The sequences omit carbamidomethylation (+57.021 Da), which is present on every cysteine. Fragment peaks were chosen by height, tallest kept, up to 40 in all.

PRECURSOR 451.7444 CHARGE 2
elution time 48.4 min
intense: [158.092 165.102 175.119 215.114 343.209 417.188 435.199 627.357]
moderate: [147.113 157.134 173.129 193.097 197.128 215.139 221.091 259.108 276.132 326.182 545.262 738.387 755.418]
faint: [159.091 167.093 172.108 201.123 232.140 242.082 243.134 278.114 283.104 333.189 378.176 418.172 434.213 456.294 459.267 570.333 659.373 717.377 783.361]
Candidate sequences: {"FQGNLPAR": "secure"}
Calculated mass: 901.4770 Da | Mass error: -3.0 ppm | Backbone bonds with an ion: 6 of 7 | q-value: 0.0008 | Source protein: 2-iminobutanoate/2-iminopropanoate deaminase (Rida, P52759)
What each peak is: 175.119 y(1) | 343.209 y(3) | 456.294 y(4) | 570.333 y(5) | 627.357 y(6) | 755.418 y(7) | 276.132 b(2) | 158.092 y(1)-NH3 | 326.182 y(3)-NH3 | 738.387 y(7)-NH3 | 259.108 b(2)-NH3

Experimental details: Organism: Rattus norvegicus. Proteolysis: trypsin. Data were collected with HCD fragmentation on Q Exactive.